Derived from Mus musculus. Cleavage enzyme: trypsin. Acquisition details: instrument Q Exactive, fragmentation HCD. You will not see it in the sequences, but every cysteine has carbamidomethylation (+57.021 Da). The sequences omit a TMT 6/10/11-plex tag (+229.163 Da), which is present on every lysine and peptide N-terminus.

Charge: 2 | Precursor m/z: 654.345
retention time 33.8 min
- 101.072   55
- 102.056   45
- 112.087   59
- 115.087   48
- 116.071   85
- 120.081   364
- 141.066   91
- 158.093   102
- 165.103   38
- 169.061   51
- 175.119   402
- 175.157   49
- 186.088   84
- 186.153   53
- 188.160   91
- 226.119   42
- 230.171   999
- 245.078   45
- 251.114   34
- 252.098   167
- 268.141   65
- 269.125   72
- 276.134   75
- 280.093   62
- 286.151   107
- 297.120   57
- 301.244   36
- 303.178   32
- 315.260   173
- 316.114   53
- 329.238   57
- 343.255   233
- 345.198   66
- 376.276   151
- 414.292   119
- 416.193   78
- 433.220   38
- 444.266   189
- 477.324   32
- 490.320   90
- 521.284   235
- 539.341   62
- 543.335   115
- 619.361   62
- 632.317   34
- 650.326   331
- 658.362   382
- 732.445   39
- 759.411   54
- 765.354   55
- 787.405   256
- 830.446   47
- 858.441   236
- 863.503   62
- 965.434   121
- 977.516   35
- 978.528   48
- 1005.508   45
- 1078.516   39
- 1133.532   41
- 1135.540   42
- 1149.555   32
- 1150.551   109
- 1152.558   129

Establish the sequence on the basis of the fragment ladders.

The precursor's neutral mass is 1306.675 Da, given m/z 654.345 and charge 2+.

y ladder from the C-terminus, baseline water + proton = 19.018:
y1 175.119: +156.101 = R
y2 303.178: +128.059 = Q
y4 521.284: +218.106 = possibly A + F (order not shown)
y5 650.326: +129.042 = E
y6 765.354: +115.028 = D
y8 965.434: +200.080 = possibly A + E (order not shown)
From: last y ion; to: whole peptide (MH+); difference: 342.25 = L/I with the terminal +229.16

b series, read from the N-terminus, starting from a proton (1.007):
b1 343.255: +342.248 = L/I with the terminal +229.16
b2 414.292: +71.037 = A
b3 543.335: +129.043 = E
b4 658.362: +115.027 = D
b5 787.405: +129.043 = E
b6 858.441: +71.036 = A
b7 1005.508: +147.067 = F
Between the last b ion and the whole peptide (MH+ - H2O): 284.16 = possibly Q + R (order not shown)

Peptide: LAEDEAFQR | calculated mass: 1306.672 Da. These steps cannot tell L from I.

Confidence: 99%
Matched peaks: 101.07 [imm. Q]; 102.06 [imm. E]; 112.09 [imm. R-NH3]; 120.08 [imm. F]; 158.09 [y1-NH3]; 175.12 [y1]; 230.17 [tag ion]; 245.08 [int ED]; 276.13 [int FQ]; 286.15 [y2-NH3]; 303.18 [y2]; 315.26 [a1]; 316.11 [int AED]; 343.26 [b1]; 414.29 [b2]; 433.22 [y3-NH3]; 521.28 [y4]; 543.34 [b3]; 632.32 [y5-H2O]; 650.33 [y5]; 658.36 [b4]; 759.41 [a5]; 765.35 [y6]; 787.41 [b5]; 830.45 [a6]; 858.44 [b6]; 965.43 [y8]; 977.52 [a7]; 1005.51 [b7]